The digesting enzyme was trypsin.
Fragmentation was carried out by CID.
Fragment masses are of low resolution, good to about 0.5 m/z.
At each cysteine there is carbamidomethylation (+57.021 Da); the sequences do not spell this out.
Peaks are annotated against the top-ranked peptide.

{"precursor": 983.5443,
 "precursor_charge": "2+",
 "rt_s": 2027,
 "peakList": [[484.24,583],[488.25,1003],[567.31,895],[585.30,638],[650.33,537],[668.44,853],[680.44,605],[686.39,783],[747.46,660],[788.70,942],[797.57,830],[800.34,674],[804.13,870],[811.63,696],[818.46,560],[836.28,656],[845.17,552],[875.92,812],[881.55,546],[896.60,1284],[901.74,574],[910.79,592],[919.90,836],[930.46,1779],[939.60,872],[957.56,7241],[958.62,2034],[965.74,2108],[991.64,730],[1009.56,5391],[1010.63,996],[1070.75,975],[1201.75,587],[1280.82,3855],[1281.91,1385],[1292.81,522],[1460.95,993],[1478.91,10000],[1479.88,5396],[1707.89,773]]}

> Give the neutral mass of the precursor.
Applying (m/z − 1.00728) × 2 yields 1965.074 Da.

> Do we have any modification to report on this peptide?
None.

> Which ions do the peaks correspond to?
957.56 = y9, 1070.75 = y10 +L, 1280.82 = y12 +PL, 1478.91 = y14 +PT, 804.13 = y15²⁺ +K, 875.92 = y17²⁺ +GS, 919.90 = y18²⁺ +S, 488.25 = b6, 585.30 = b7 +P, 686.39 = b8 +T, 896.60 = b10 +PL, 1009.56 = b11 +L, 1292.81 = b14 +PGE, 797.57 = b17²⁺ +AET, 939.60 = y9-H2O, 1460.95 = y14-H2O, 567.31 = b7-H2O, 668.44 = b8-H2O, 991.64 = b11-H2O, 958.62 = y9+i, 1010.63 = b11+i, 1281.91 = y12+i, 1479.88 = y14+i

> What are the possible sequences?
#1 AGSGSKPTPLLPGEAETILK	99%

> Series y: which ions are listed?
y9, y10, y12, y14, y15, y17 and y18.

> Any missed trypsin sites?
None were missed.

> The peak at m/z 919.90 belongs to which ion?
Peak at m/z 919.90, assigned y18²⁺: the last 18 residues (SGSKPTPLLPGEAETILK), charge 2+.

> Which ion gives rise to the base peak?
The peak at m/z 1478.91 comes from y14, that is, the last 14 residues (PTPLLPGEAETILK), charge 1+.